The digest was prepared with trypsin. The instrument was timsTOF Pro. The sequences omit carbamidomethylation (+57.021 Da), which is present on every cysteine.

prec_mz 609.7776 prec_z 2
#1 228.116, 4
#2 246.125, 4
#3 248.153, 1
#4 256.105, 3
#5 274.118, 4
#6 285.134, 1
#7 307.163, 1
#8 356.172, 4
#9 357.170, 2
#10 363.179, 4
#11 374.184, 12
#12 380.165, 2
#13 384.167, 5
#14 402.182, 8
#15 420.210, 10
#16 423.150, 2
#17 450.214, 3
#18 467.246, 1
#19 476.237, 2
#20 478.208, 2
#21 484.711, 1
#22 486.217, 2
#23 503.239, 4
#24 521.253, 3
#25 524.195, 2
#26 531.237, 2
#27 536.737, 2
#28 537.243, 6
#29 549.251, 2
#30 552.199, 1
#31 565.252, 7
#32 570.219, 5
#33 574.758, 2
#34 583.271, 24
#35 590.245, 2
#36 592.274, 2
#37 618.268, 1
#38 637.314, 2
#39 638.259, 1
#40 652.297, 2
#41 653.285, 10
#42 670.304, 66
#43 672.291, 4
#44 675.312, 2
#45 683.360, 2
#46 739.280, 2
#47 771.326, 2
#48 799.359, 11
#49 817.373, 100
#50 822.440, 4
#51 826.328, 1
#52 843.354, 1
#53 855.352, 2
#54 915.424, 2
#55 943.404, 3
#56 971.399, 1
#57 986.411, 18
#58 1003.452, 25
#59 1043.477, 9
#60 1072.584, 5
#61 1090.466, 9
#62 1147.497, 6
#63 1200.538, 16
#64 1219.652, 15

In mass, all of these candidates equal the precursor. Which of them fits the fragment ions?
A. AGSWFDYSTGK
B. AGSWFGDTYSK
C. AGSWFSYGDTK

AGSWFSYGDTK, choice C. Number of matched b and y ions: 7 for A, 7 for B and 10 for C.

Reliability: 0.99
Fragment assignments:
246.125,internal-SW-CO
274.118,internal-SW
374.184,a_4
384.167,b_4-H2O
402.182,b_4
420.210,y_4
423.150,internal-SYGD
478.208,internal-GSWF
521.253,a_5
531.237,b_5-H2O
536.737,y_9-H2O^2
537.243,y_9-NH3^2
549.251,b_5
565.252,y_5-H2O
583.271,y_5
618.268,b_6-H2O
652.297,y_6-H2O
653.285,y_6-NH3
670.304,y_6
799.359,y_7-H2O
817.373,y_7
971.399,b_9
986.411,y_8-NH3
1003.452,y_8
1090.466,y_9
1147.497,y_10